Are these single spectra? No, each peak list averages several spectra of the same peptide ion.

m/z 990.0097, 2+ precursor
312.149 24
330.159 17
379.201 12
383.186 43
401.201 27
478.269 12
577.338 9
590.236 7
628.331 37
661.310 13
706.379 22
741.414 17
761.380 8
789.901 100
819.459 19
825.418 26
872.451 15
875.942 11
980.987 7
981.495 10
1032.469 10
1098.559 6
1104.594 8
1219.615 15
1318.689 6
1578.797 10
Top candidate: DLTAPYVDDGLIEVVGFR
How sure: 99%
Modifications: none
Molecular formula: C90H139N21O29
Theoretical neutral mass: 1978.0048 Da
Share of listed intensity explained: 81%
Stretches of unproven order: D1-L2, P5-Y6, D9-L11, G16-R18
Peak assignments: [(789.901, "y14²⁺"), (383.186, "b4-H2O"), (401.201, "b4"), (825.418, "y15²⁺"), (312.149, "b3-H2O"), (706.379, "y6"), (819.459, "y7"), (330.159, "b3"), (1219.615, "y11"), (661.310, "b6"), (478.269, "y4"), (379.201, "y3"), (875.942, "y16²⁺"), (1578.797, "y14"), (981.495, "p-NH3²⁺"), (577.338, "y5"), (1104.594, "y10"), (980.987, "p-H2O²⁺"), (590.236, "internal PYVDD"), (1318.689, "y12")]

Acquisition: Biological source: Zea mays. The fragmentation method was CID.